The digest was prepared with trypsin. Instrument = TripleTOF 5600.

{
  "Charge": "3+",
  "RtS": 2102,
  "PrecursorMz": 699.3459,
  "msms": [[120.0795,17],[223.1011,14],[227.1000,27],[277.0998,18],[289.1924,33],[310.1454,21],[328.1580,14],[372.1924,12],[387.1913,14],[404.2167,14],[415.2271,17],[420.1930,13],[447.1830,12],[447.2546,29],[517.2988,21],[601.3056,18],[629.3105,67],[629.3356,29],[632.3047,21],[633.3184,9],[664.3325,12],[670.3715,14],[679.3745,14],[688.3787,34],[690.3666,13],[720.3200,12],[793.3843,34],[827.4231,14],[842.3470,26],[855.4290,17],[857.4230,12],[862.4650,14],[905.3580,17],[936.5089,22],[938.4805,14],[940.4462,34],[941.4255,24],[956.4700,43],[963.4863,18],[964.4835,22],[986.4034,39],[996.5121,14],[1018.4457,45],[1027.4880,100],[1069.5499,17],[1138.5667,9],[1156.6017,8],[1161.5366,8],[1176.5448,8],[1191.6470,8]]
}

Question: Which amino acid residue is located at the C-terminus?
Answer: K, that is, lysine.

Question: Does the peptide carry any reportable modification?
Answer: Yes. To report: oxidation on M13.

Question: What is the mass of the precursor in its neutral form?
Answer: The neutral mass is 2095.016 Da, from (m/z − 1.00728) × 3.

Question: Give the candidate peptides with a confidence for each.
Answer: KEEEIPETISFEM[+15.9949]LDAAK (99%)

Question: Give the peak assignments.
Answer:
120.0795 Imm-F
289.1924 y3
387.1913 b3
404.2167 y4
517.2988 y5
629.3105 b5
664.3325 y6
793.3843 y7
855.4290 y15++
940.4462 y8
956.4700 b8
963.4863 y9-CH4SO
1027.4880 y9
1069.5499 b9
1138.5667 b10-H2O
1156.6017 b10

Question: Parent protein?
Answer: Protein FAM162A (Fam162a, Q9D6U8), residues 80 to 97.

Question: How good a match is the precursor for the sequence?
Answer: +6.1 ppm, based on a calculated m/z of 699.3416.

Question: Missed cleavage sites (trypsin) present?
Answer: 1, after K1.